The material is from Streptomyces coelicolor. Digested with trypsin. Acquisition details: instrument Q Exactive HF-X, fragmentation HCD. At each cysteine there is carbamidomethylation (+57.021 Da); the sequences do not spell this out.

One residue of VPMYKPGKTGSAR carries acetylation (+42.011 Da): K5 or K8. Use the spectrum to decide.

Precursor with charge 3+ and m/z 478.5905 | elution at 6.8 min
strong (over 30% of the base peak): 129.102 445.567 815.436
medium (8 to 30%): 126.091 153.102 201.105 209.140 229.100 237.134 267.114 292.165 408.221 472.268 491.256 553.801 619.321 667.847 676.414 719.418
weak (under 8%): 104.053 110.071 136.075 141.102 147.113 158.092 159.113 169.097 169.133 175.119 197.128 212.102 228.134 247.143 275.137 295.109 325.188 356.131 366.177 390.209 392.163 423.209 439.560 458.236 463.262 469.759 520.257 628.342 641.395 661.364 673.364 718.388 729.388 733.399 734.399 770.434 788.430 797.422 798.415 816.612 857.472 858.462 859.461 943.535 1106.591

The residue carrying it is K8: VPMYKPGK[Acetyl]TGSAR. Judged by y8^2 at 408.221, y7 at 718.388 and y8 at 815.436, the fit is to K8 and not to K5.

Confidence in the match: 0.99
Labelled peaks:
imm. M 104.053
imm. K(ac)-NH3 126.091
imm. Y 136.075
y1-NH3 158.092
a2 169.133
y1 175.119
b2 197.128
internal PM-CO 201.105
internal GK[Acetyl] 228.134
internal PM 229.100
internal MY-CO 267.114
internal YK 292.165
internal MY 295.109
internal PGK[Acetyl] 325.188
y4 390.209
internal PMY 392.163
y8^2 408.221
y12^3 445.567
y9-H2O^2 463.262
y9^2 472.268
y5 491.256
internal PMYK 520.257
y10^2 553.801
b5 619.321
y6 661.364
y12^2 667.847
y7 718.388
y8-H2O 797.422
y8-NH3 798.415
y8 815.436
y9 943.535
y10 1106.591